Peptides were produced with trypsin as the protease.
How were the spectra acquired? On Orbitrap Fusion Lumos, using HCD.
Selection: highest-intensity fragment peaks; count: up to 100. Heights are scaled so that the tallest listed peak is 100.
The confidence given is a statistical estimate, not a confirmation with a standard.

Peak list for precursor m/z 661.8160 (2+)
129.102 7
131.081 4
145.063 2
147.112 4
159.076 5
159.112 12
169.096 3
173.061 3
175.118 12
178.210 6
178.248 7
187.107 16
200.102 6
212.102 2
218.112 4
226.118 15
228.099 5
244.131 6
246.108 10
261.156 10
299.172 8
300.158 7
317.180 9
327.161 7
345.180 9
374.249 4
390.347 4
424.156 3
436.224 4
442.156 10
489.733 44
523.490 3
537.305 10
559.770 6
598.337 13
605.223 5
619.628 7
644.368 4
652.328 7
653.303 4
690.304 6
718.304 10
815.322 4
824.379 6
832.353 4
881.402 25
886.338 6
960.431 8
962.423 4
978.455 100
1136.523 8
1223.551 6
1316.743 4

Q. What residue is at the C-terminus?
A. Lysine, symbol K.

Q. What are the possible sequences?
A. {"VSGTPGGDDYLNK": 0.99}

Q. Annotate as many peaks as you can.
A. 129.102 = y1-H2O | 131.081 = internal GT-CO | 145.063 = internal SG | 147.112 = y1 | 159.076 = internal GT | 159.112 = a2 | 169.096 = b2-H2O | 187.107 = b2 | 212.102 = internal PGG | 226.118 = b3-H2O | 228.099 = internal SGT-H2O | 244.131 = b3 | 246.108 = internal SGT | 261.156 = y2 | 317.180 = a4 | 327.161 = b4-H2O | 345.180 = b4 | 442.156 = internal PGGDD | 489.733 = y9(2+) | 537.305 = y4 | 559.770 = y11-H2O(2+) | 605.223 = internal PGGDDY | 652.328 = y5 | 653.303 = p-NH3(2+) | 824.379 = y7 | 881.402 = y8 | 960.431 = y9-H2O | 978.455 = y9 | 1136.523 = y11 | 1223.551 = y12

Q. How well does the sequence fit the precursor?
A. +1.8 ppm, based on a calculated m/z of 661.8148.

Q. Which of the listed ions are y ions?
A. y1, y2, y4, y5, y7, y8, y9, y11 and y12.

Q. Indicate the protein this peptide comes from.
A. Uncharacterized protein (I4F81_010131, A0ACC3CCB2, Pyropia yezoensis), residues 47 to 59.

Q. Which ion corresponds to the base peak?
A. The signal at m/z 978.455 is annotated y9: the last 9 residues (PGGDDYLNK), charge 1+.